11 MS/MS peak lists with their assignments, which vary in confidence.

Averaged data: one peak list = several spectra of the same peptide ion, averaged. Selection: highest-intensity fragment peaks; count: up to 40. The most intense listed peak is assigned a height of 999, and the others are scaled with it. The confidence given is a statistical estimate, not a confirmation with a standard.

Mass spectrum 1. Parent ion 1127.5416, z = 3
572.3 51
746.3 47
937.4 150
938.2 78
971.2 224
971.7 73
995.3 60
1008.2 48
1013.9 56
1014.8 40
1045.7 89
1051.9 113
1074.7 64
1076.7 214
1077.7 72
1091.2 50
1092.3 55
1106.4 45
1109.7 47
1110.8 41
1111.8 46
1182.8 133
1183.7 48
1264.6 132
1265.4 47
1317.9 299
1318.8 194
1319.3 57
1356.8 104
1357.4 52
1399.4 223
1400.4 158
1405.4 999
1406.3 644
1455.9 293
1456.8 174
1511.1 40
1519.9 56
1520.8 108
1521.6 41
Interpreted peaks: 572.3 [b5], 746.3 [y6], 971.2 [y25³⁺], 995.3 [y17²⁺], 1013.9 [y26³⁺], 1045.7 [y27-H2O³⁺], 1051.9 [y27³⁺], 1076.7 [y18²⁺], 1092.3 [b19²⁺], 1182.8 [y20²⁺], 1317.9 [b23²⁺], 1319.3 [y22-H2O²⁺], 1356.8 [y23²⁺], 1405.4 [y24²⁺], 1455.9 [y25²⁺]
First choice: DLLETPGQYLVYNGDLVEYEADHMAQLQR, high
Calculated mass: 3379.6031 Da

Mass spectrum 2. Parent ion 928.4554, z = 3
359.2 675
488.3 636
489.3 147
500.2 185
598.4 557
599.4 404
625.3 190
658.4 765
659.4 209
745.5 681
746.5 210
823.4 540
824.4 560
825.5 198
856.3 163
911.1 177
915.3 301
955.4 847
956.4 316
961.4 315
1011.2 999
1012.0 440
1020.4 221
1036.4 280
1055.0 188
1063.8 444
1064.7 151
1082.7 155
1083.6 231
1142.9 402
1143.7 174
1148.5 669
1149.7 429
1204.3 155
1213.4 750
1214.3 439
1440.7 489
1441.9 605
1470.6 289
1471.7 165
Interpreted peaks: 359.2 [y3], 488.3 [y4], 489.3 [y4 M+1], 500.2 [b5], 658.4 [y6], 659.4 [y6 M+1], 745.5 [y7], 746.5 [y7 M+1], 856.3 [b8], 911.1 [b18-H2O²⁺], 915.3 [y18²⁺], 955.4 [b9], 956.4 [b9 M+1], 961.4 [b19-H2O²⁺], 1011.2 [b20-H2O²⁺], 1020.4 [b20²⁺], 1055.0 [b21-H2O²⁺ or b21-NH3²⁺], 1063.8 [b21²⁺], 1142.9 [y22²⁺], 1148.5 [b23²⁺], 1204.3 [b24-H2O²⁺], 1213.4 [b24²⁺]
First choice: DAQGQPQMVPVSGDLSEVTVSGLEPSR, high
Calculated mass: 2782.3443 Da

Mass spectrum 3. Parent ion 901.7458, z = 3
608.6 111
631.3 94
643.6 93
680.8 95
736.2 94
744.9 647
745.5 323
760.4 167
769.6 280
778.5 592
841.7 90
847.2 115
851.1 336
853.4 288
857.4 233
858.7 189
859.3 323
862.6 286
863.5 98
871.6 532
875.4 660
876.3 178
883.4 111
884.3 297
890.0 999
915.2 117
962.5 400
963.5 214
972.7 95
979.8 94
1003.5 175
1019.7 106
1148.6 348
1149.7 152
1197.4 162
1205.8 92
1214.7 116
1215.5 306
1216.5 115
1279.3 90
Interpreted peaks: 631.3 [b5], 680.8 [y13²⁺], 744.9 [y15²⁺], 760.4 [b6 or y7-NH3], 769.6 [b14-H2O²⁺], 778.5 [b14²⁺], 851.1 [y17²⁺], 857.4 [b7-H2O], 862.6 [b16-H2O²⁺], 871.6 [b16²⁺], 875.4 [b7], 876.3 [b7 M+1], 915.2 [y18²⁺], 962.5 [y9], 963.5 [y9 M+1], 972.7 [y19²⁺], 1003.5 [b8], 1019.7 [b19-H2O²⁺], 1148.6 [y11], 1149.7 [y11 M+1], 1205.8 [b23-H2O²⁺], 1214.7 [b23²⁺], 1215.5 [b10], 1216.5 [b10 M+1]
First choice: ERSEEEDKPDAGPDADGKESTAIEK, very high
Calculated mass: 2702.2155 Da

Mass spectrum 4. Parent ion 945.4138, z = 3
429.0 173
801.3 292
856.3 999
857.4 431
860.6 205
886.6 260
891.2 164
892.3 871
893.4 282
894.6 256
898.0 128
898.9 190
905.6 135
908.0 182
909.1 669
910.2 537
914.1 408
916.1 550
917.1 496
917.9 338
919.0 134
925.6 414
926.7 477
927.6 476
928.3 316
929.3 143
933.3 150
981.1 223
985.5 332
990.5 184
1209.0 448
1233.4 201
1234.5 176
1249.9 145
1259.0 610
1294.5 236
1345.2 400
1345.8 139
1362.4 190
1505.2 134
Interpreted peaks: 429.0 [y9²⁺], 801.3 [y16²⁺ or b17-H2O²⁺], 856.3 [y9], 857.4 [y9 M+1], 860.6 [b18²⁺], 925.6 [b19²⁺], 981.1 [b20-H2O²⁺], 985.5 [y10], 1209.0 [b25²⁺], 1233.4 [b13], 1234.5 [b13 M+1], 1259.0 [b26²⁺], 1294.5 [b27²⁺], 1362.4 [b14]
First choice: AAPSSEGDSC[Carbamidomethyl]DGVEAADTEEPGGNIVATK, low

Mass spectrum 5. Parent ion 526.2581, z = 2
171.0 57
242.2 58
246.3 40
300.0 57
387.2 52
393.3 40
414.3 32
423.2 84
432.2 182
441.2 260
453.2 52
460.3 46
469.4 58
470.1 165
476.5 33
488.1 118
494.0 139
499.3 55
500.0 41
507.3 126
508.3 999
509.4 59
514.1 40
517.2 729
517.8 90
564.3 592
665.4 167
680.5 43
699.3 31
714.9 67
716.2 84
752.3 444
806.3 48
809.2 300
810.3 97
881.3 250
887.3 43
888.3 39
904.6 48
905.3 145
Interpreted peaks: 171.0 [b2], 300.0 [b3], 387.2 [b4], 432.2 [y8-H2O²⁺], 441.2 [y8²⁺], 470.1 [b5-H2O], 488.1 [b5], 507.3 [y4], 517.2 [p-H2O²⁺], 564.3 [y5], 665.4 [y6], 752.3 [y7], 806.3 [b8], 881.3 [y8], 887.3 [b9-H2O], 905.3 [b9]
First choice: GIESTGNM[Oxidation]VK, very high
Calculated mass: 1050.5016 Da

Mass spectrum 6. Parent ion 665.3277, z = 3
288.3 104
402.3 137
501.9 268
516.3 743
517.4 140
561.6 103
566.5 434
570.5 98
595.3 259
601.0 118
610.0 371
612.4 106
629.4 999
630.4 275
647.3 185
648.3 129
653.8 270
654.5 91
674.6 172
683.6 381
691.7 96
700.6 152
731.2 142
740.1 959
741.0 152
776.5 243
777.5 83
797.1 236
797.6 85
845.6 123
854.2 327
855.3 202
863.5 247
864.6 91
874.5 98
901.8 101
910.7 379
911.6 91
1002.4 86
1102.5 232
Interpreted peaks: 516.3 [b4], 517.4 [b4 M+1], 566.5 [b9²⁺], 601.0 [b10-H2O²⁺], 610.0 [b10²⁺], 612.4 [b5-NH3], 629.4 [b5], 630.4 [b5 M+1], 674.6 [y11-H2O²⁺], 683.6 [y11²⁺], 740.1 [y12²⁺], 776.5 [y6], 777.5 [y6 M+1], 863.5 [y7], 864.6 [y7 M+1], 910.7 [b15²⁺]
First choice: EEQELHDIHSTRSKER, high
Calculated mass: 1992.9613 Da

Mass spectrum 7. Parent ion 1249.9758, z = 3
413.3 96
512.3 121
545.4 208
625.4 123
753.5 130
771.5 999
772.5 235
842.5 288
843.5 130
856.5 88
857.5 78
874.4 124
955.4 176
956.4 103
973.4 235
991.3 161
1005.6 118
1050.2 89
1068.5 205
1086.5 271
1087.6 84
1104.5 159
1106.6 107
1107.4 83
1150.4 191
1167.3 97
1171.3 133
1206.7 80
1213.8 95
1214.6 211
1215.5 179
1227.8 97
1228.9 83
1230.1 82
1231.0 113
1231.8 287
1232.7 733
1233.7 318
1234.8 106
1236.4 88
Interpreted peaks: 955.4 [y8-H2O], 956.4 [y8-H2O M+1], 973.4 [y8], 1068.5 [y9-H2O], 1086.5 [y9], 1087.6 [y9 M+1], 1171.3 [b11], 1232.7 [y22²⁺]
First choice: ALWLDGNNLSSIPSAAFQNLSSLDFLNLQGSWLR, low

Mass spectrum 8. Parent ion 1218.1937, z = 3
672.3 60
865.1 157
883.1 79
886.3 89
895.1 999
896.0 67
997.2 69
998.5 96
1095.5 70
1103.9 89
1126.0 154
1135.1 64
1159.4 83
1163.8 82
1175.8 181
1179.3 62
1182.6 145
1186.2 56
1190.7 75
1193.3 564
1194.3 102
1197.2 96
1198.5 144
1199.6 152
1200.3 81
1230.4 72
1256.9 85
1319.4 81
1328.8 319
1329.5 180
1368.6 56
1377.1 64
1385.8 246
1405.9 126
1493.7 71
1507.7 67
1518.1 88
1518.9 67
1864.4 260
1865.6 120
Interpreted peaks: 865.1 [b7-H2O], 883.1 [b7], 895.1 [y17²⁺], 997.2 [b8], 998.5 [y10], 1103.9 [y21²⁺], 1193.3 [b10], 1194.3 [b10 M+1], 1230.4 [y24²⁺], 1328.8 [y26²⁺], 1329.5 [b12-H2O], 1385.8 [y27²⁺], 1518.1 [y29²⁺]
First choice: C[Pyro-carbamidomethyl]WSSDTYNPVPGVM[Oxidation]DGVPSSNNYQGGFGTTLM[Oxidation]AK, low

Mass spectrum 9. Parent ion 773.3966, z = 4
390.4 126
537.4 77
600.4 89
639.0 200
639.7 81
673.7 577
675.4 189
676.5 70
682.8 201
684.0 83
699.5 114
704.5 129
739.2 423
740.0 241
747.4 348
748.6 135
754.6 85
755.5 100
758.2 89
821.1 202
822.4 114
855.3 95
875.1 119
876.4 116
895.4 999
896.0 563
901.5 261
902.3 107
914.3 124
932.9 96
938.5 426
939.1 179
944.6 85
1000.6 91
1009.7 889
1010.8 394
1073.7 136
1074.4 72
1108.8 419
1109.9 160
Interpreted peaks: 390.4 [b3], 537.4 [b9²⁺], 600.4 [b5], 639.0 [y10²⁺], 673.7 [y17³⁺], 739.2 [y12²⁺], 747.4 [b6], 748.6 [b6 M+1], 901.5 [y23³⁺], 944.6 [a8 or y24³⁺], 1000.6 [y8], 1009.7 [y17²⁺], 1073.7 [b9], 1108.8 [y19²⁺]
First choice: FLEPIFQPTPEDVTISYLPLAHMFER, high
Calculated mass: 3089.5572 Da

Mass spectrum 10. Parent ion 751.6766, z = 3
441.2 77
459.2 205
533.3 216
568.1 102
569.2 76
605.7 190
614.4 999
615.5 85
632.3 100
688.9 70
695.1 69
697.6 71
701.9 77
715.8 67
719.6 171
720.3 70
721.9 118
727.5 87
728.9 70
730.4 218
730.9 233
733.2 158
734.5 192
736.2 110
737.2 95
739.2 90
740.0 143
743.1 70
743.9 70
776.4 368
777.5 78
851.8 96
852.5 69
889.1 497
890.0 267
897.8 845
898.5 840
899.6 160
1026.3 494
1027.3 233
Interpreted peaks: 441.2 [b4-H2O], 459.2 [b4], 533.3 [y4], 614.4 [y12²⁺], 632.3 [y5], 719.6 [y6], 727.5 [y14-H2O²⁺], 730.4 [b14-H2O²⁺], 736.2 [y14²⁺], 776.4 [y7], 777.5 [y7 M+1], 889.1 [y17-H2O²⁺ or y8], 897.8 [y17²⁺], 1026.3 [b9], 1027.3 [b9 M+1]
First choice: ETVEPPEDEPPGSLGSVDENR, high
Calculated mass: 2252.0081 Da

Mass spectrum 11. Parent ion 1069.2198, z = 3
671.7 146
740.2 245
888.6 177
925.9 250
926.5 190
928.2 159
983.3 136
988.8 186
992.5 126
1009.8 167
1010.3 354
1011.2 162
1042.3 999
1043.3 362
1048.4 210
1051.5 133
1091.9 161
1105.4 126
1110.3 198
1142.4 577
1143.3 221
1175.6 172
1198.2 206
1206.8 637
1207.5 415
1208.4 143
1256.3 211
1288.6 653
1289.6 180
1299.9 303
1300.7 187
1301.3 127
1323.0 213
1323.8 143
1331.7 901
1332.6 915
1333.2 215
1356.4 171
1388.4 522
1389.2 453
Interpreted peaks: 671.7 [y12²⁺], 740.2 [y13²⁺], 925.9 [y24³⁺], 1042.3 [y18²⁺], 1091.9 [y19²⁺], 1142.4 [y20²⁺], 1206.8 [y21²⁺], 1288.6 [y22²⁺], 1331.7 [y23²⁺], 1388.4 [y24²⁺]
First choice: EDSVLSYETVTQM[Oxidation]EVHYARPIIILGPTK, high
Calculated mass: 3204.6377 Da

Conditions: The sample is from Rattus norvegicus. Method used for fragmentation: CID. Fragment m/z values are accurate only to about 0.5.